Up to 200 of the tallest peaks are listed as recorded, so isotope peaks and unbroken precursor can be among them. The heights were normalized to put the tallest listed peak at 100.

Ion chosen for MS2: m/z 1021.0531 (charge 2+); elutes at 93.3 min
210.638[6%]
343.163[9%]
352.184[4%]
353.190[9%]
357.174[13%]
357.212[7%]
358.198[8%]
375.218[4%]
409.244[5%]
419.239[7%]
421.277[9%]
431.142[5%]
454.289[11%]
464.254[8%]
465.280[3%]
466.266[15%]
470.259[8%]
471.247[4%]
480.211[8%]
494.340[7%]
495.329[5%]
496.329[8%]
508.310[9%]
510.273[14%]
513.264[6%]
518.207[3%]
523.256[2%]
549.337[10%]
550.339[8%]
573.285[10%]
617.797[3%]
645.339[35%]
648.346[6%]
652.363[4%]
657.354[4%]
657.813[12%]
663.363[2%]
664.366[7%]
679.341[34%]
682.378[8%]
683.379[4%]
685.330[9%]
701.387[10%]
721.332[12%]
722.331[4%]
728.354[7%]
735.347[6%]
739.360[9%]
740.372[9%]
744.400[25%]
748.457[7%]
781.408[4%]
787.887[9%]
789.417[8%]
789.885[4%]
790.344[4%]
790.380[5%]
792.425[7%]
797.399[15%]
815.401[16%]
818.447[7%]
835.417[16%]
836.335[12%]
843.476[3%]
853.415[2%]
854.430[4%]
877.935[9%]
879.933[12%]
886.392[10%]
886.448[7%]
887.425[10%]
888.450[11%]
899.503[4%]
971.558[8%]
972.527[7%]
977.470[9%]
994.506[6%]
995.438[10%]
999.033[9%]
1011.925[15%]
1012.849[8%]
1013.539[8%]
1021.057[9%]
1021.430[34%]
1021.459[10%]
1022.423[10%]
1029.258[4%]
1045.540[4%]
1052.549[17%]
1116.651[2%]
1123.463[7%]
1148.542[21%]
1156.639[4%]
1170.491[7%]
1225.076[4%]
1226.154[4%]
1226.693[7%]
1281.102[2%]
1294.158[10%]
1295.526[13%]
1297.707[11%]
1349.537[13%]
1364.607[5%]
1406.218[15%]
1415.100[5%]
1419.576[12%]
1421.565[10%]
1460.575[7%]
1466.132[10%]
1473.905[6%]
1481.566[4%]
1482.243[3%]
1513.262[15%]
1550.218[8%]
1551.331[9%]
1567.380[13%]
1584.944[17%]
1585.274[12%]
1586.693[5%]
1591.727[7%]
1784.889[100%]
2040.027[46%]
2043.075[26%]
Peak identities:
645.339  y5
744.400  y6
1052.549  b11-H2O
815.401  b8
797.399  b8-H2O
1297.707  b13
419.239  y3
1226.693  y11
886.448  b9
843.476  y7
Candidate sequences:
1) GEAIETTLAALQVVPEPFR: high
Elemental formula: C92H149N23O29 | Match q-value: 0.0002 | Precursor neutral mass: 2040.092 Da | Stretches of unproven order: G1-L8, A10-Q12, P15-E16, P17-R19

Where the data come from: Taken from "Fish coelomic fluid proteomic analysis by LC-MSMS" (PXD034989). Protein digestion was performed with trypsin. Note that the instrument was timsTOF Pro.